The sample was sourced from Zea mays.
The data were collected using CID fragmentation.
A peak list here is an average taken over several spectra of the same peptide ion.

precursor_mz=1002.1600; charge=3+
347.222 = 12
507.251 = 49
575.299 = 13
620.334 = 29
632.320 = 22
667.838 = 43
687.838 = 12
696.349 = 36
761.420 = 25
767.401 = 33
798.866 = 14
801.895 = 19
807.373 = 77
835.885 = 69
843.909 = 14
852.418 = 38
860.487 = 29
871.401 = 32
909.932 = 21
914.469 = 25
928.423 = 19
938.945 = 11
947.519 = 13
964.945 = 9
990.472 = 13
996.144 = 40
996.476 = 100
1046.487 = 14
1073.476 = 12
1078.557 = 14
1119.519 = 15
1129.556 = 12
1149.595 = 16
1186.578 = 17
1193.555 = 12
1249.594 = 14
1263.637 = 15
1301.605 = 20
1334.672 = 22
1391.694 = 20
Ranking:
1) LVHTGPGVVSMANAGPNTN[+0.9840]GSQFFIC[+57.0215]TVK - secure, 99%
Modified residues: deamidation on N19 and carbamidomethylation on C26
Peak labels:
996.476 → precursor-NH3 3+
807.373 → y14 2+
835.885 → y15 2+
507.251 → y4
667.838 → b14 2+
996.144 → precursor-H2O 3+
852.418 → b18 2+
696.349 → b15 2+
767.401 → y6
871.401 → y16 2+
620.334 → y5
860.487 → b9
914.469 → y7
761.420 → b8
1334.672 → b14
632.320 → b13 2+
909.932 → b19 2+
1301.605 → y11
1391.694 → b15
801.895 → b17 2+
928.423 → y17 2+
1186.578 → y10
1149.595 → b12
1263.637 → b13
1119.519 → b23 2+
798.866 → y14-NH3 2+
843.909 → b18-NH3 2+
1249.594 → b25 2+
1078.557 → b11
947.519 → b10
575.299 → b12 2+
347.222 → y3
687.838 → b15-NH3 2+
1129.556 → y9